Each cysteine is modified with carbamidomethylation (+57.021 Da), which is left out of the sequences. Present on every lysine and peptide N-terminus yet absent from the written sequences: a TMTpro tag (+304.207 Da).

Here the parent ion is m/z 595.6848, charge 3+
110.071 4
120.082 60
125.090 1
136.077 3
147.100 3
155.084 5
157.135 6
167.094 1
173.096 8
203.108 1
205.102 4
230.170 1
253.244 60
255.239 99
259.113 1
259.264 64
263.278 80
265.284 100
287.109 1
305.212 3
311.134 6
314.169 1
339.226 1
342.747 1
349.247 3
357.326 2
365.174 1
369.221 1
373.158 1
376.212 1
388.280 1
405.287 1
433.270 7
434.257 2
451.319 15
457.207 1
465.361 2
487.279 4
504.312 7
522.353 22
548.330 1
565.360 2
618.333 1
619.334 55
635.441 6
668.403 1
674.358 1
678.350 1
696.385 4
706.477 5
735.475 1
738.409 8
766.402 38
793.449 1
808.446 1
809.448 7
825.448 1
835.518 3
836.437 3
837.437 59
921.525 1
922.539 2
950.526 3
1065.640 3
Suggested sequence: QADFAIEALAK, moderate; alternatively QADFALEALAK, very weak
These differ only by I and L, which have the same mass.
Precursor neutral mass: 1784.033 Da
Assigned peaks (top candidate): 120.082 (immonium F); 305.212 (tag ion); 314.169 (int AIE); 433.270 (b(1)); 451.319 (y(1)); 487.279 (b(2)-NH3); 504.312 (b(2)); 522.353 (y(2)); 619.334 (b(3)); 635.441 (y(3)); 706.477 (y(4)); 738.409 (a(4)); 766.402 (b(4)); 809.448 (a(5)); 835.518 (y(5)); 837.437 (b(5)); 950.526 (b(6))

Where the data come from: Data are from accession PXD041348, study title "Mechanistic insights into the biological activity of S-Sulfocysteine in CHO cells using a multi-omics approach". The sample was sourced from Cricetulus griseus. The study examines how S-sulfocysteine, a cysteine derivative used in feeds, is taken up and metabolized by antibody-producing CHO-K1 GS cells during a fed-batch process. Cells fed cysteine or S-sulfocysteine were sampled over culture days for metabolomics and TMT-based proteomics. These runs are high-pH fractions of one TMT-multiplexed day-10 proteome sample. The sample: run type: fraction series; strain: CHO-K1 GS; material: cells; extract: tryptic peptides, high pH reversed-phase fraction; fraction: fraction 3. Proteolytic enzyme: trypsin. Instrument | timsTOF Pro.